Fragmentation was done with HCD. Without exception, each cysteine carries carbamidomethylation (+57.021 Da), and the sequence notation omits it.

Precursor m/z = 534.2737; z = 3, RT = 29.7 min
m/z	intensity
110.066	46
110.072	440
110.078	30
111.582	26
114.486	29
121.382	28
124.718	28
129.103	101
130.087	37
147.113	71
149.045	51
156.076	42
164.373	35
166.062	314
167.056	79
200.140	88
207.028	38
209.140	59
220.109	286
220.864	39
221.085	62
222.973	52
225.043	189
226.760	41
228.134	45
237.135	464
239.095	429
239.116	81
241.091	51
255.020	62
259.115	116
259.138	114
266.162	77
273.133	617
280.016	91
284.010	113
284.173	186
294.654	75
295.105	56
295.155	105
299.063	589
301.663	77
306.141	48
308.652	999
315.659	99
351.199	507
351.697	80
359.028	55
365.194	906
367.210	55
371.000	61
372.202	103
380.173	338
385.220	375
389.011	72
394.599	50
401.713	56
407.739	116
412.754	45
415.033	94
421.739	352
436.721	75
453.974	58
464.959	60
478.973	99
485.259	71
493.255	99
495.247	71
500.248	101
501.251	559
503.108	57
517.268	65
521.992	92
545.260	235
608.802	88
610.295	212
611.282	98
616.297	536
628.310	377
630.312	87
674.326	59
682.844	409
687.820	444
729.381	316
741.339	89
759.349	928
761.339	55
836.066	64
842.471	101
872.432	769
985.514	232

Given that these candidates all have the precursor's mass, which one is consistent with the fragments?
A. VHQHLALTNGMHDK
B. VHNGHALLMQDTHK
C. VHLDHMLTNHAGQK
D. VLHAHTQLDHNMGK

Option B: VHNGHALLMQDTHK.

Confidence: very strong
Explained peaks: {"b2-H2O²⁺": 110.066, "imm H": 110.072, "y1-H2O": 129.103, "y1-NH3": 130.087, "y1": 147.113, "a2": 209.140, "b2": 237.135, "int TH": 239.116, "y2-H2O": 266.162, "b5²⁺": 273.133, "y2": 284.173, "y5-NH3²⁺": 306.141, "b6²⁺": 308.652, "b7²⁺": 365.194, "y3-H2O": 367.210, "y3": 385.220, "b8²⁺": 421.739, "y7²⁺": 436.721, "y4": 500.248, "y13³⁺": 501.251, "a5": 517.268, "b5": 545.260, "b11²⁺": 608.802, "y5-H2O": 610.295, "y5-NH3": 611.282, "b6": 616.297, "y5": 628.310, "y12-NH3²⁺": 674.326, "y12²⁺": 682.844, "b7": 729.381, "y6-H2O": 741.339, "y6": 759.349, "b8": 842.471, "y7": 872.432, "y8": 985.514}